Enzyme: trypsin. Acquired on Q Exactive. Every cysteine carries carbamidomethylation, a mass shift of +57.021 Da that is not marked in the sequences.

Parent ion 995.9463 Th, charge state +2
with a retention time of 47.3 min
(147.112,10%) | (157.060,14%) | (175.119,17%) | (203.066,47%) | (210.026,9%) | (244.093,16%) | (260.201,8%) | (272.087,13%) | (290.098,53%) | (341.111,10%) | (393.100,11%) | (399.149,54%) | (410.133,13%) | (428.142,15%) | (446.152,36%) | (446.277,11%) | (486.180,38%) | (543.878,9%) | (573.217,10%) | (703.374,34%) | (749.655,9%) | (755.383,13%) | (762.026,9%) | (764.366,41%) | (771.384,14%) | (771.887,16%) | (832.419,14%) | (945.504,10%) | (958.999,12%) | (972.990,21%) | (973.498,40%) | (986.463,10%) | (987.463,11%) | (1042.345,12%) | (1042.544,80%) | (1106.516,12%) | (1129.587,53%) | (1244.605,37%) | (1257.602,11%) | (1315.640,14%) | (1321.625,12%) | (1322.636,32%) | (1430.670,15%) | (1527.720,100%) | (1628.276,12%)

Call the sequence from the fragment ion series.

The precursor ion (m/z 995.9463, charge 2+) has a neutral mass of 1989.878 Da.

For the y series, read from the C-terminus and start from water plus a proton (19.018):
y1 147.112: +128.094 = K
y2 260.201: +113.089 = L/I
y3 446.277: +186.076 = W
y5 703.374: +257.097 = a mass that would fit A + W, or C(+57.02) + P, or E + Q
y6 832.419: +129.045 = E
y7 945.504: +113.085 = L/I
y8 1042.544: +97.040 = P
y9 1129.587: +87.043 = S
y10 1244.605: +115.018 = D
y11 1315.640: +71.035 = A
y12 1430.670: +115.030 = D
y13 1527.720: +97.050 = P
The whole peptide (MH+) lies 463.17 above the last y ion, matching unidentified residues

Reading the b ions from the N-terminus, with a proton (1.007) as the start:
b2 203.066: +202.059 = a mass that would fit A + M, or D + S
b3 290.098: +87.032 = S

The complement of y 1527.720 lies 174.07 from b 290.098: a gap consistent with S + S

The steps fix [202.059]S[174.07]PDADSPLE[257.097]WLK, where a mass stands for residues that they leave open. I and L are not distinguished.

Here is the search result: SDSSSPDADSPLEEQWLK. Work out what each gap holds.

Gap 202.059 -> SD (202.059)
Gap 174.07 -> SS (174.064)
Gap 257.097 -> EQ (257.101)
The whole peptide comes to 1989.880 Da, against 1989.878 measured.

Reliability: 99%
Peaks accounted for: {"y1": 147.112, "b2": 203.066, "y2": 260.201, "b3-H2O": 272.087, "b3": 290.098, "int(PDAD)": 399.149, "b5-H2O": 446.152, "y3": 446.277, "int(PDADS)": 486.180, "y5": 703.374, "y13^2": 764.366, "y6": 832.419, "y7": 945.504, "y8": 1042.544, "y9": 1129.587, "y10": 1244.605, "y11": 1315.640, "y12": 1430.670, "y13": 1527.720}